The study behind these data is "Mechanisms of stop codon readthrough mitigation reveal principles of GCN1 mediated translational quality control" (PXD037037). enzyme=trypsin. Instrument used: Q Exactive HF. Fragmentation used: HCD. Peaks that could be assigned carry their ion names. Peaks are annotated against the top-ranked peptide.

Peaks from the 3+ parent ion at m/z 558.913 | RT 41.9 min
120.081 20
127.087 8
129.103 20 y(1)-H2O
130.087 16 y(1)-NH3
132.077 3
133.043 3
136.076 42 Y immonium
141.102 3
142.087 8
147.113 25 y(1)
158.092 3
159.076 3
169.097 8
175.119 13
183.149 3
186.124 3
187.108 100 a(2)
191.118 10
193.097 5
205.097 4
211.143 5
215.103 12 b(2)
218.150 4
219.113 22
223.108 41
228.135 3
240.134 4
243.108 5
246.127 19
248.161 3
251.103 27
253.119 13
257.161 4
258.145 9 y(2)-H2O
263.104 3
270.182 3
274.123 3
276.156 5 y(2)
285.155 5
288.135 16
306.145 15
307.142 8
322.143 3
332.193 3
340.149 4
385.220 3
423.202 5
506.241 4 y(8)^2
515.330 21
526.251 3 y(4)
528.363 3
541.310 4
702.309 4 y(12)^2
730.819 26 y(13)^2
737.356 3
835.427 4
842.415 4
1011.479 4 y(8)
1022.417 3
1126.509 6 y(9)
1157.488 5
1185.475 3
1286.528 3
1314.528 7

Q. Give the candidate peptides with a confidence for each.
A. DVGGGYDAERESYEK
Estimated confidence: 0.99

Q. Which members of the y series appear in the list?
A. y1, y2, y4, y8, y9, y12 and y13.

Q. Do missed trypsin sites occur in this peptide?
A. 1 (after R10).

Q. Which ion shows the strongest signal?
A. The peak at m/z 187.108 belongs to a(2), i.e. the first 2 residues (DV), charge 1+, minus CO.

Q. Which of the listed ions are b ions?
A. b2.